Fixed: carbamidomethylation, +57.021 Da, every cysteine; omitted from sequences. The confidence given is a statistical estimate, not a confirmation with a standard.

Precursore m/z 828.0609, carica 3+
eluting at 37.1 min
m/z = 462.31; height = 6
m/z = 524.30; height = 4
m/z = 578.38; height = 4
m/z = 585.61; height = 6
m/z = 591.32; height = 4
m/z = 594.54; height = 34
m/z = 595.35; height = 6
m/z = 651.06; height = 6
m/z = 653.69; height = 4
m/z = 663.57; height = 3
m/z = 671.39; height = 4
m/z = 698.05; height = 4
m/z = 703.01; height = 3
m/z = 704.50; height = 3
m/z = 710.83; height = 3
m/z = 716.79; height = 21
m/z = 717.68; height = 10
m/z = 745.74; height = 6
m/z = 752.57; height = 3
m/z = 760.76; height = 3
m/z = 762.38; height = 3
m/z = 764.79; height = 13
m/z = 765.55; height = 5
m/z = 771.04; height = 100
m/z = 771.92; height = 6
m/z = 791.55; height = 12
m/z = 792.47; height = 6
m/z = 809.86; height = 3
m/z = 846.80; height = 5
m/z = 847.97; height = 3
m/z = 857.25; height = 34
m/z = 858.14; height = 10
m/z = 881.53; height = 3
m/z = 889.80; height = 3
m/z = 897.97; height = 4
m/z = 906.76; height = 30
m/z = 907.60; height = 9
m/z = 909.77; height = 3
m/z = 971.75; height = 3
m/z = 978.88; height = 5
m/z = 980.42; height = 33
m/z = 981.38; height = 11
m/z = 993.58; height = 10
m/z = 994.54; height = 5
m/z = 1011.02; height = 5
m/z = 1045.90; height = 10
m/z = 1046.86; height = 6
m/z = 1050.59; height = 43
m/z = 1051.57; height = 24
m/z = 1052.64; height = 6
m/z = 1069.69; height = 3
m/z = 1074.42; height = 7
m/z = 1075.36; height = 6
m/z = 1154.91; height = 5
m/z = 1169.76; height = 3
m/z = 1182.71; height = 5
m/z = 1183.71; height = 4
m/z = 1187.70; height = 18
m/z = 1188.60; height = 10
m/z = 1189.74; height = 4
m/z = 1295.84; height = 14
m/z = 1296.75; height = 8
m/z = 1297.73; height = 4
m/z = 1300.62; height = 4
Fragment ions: 462.31 [y4+], 591.32 [y5+ +E], 704.50 [y6+ +L], 791.55 [y7+ +S], 993.58 [y9+ +SD], 1050.59 [y10+ +G], 1187.70 [y11+ +H], 594.54 [y11++], 651.06 [y12++ +I], 764.79 [y14++ +NI], 857.25 [y16++ +GK], 906.76 [y17++ +V], 980.42 [y18++ +F], 771.04 [y21+++ +YGM], 524.30 [b5+], 671.39 [b6+ +F], 1069.69 [b10+], 1182.71 [b11+ +I], 1295.84 [b12+ +I], 716.79 [y20+++ or b13++], 1045.90 [y19++ or b20-H2O++], 792.47 [y7+ M+1], 994.54 [y9+ M+1], 1188.60 [y11+ M+1], 1296.75 [b12+ M+1]
ID: GDYGMFVGKNIIHGSDSLESAER
Probability correct: 99%
PTMs: none; Elemental formula: C106H164N30O37S; Precursor mass error: +0.6 ppm; Cleavages seen: 14 of 22; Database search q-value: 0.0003; Organism: Bacillus subtilis; Observed mass: 2481.161 Da; Order not shown by the fragments: G1-D2, Y3-M5, G8-K9, S15-D16, S20-R23

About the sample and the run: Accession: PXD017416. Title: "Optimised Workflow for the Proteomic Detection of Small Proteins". Organism of origin: Bacillus subtilis subsp. subtilis str. 168. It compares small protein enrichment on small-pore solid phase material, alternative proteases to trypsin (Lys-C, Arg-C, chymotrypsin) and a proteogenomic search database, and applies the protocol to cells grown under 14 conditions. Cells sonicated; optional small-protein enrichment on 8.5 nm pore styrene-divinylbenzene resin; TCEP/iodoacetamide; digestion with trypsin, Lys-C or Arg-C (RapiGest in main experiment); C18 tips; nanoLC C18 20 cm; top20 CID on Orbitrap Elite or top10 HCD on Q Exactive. Sample details: strain: 168 trp+; material: cells (intracellular proteins); extract: Arg-C digest; method: LTQ Orbitrap Elite, CID. Digestion enzyme: trypsin. These are CID spectra. MS2 resolution: low (0.5 m/z tolerance).